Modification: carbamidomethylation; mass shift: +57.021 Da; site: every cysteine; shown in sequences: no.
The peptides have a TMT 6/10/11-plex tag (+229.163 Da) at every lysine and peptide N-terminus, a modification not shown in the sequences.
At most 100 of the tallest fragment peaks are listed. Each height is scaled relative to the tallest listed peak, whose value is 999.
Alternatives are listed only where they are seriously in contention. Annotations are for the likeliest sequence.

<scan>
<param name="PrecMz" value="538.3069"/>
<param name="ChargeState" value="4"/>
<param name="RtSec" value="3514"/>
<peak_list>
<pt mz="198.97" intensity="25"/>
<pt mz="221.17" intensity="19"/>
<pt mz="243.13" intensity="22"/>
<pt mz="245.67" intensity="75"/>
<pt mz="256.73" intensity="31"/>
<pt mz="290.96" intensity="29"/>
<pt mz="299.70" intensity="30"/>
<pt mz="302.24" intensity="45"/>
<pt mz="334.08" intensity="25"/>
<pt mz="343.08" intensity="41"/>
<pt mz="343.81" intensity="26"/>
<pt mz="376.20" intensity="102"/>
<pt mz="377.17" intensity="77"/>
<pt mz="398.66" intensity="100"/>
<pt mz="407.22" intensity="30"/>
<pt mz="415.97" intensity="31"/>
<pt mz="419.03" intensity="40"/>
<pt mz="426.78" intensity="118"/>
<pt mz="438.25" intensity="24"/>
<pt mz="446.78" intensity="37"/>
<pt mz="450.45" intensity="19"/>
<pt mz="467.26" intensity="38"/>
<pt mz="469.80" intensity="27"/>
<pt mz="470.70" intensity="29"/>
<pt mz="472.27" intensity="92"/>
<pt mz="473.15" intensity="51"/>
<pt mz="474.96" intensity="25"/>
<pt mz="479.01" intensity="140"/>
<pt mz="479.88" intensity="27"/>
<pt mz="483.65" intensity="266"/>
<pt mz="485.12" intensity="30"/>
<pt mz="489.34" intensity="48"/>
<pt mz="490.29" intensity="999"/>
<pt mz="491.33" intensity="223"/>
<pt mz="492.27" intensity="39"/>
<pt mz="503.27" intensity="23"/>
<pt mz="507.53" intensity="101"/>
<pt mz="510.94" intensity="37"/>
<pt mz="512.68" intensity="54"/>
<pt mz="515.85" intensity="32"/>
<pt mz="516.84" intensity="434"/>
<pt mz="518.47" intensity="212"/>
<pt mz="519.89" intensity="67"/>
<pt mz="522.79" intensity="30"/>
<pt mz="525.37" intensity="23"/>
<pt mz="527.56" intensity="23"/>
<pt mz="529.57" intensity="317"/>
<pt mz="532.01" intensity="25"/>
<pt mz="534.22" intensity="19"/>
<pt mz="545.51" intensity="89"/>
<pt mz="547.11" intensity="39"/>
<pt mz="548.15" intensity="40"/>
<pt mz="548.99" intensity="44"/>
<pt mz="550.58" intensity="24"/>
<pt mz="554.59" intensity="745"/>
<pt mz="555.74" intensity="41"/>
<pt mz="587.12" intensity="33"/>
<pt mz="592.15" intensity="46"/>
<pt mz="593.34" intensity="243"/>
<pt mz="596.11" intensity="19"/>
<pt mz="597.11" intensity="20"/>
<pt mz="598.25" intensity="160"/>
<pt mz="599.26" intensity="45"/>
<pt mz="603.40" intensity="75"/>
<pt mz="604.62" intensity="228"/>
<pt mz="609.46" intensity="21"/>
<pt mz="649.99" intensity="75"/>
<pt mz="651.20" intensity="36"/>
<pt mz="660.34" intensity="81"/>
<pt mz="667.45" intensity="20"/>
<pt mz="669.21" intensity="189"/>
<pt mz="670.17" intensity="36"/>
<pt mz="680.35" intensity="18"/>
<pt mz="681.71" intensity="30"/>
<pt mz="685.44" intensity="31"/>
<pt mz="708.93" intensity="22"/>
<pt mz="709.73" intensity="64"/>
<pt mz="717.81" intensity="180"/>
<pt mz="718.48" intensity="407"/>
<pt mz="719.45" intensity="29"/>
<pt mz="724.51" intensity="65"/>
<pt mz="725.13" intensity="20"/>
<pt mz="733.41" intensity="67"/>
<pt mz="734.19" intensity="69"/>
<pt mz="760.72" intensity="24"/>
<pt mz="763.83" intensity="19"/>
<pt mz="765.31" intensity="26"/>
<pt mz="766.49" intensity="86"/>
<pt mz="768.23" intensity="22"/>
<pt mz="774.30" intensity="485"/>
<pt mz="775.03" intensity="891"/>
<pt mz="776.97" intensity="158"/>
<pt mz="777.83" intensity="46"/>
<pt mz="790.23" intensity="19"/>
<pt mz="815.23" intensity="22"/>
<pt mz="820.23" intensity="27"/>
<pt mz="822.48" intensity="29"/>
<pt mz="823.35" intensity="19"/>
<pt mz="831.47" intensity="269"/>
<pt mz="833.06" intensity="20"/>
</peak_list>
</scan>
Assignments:
- y1, 376.20
- y4, 603.40
- b3, 604.62
- b4, 718.48
- b8-18^2+ or y8-18^2+, 529.57
- y13^2+ or b12^2+, 774.30
- b4 13C, 719.45
Plausible peptides:
* NFINTNAADIIMGVAK	0.50
Measured neutral mass: 2149.198 Da

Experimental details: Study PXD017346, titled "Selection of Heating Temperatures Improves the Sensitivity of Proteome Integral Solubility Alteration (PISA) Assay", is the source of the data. The material is from Homo sapiens. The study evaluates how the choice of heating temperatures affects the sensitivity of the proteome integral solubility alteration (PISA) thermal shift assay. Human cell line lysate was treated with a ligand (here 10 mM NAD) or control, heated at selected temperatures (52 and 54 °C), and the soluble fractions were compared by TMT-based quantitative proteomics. Conditions of this sample: material: cell line lysate. Proteins were cut into peptides with trypsin. Spectra from Orbitrap Fusion, fragmentation method CID. MS2 resolution: low (0.5 m/z tolerance).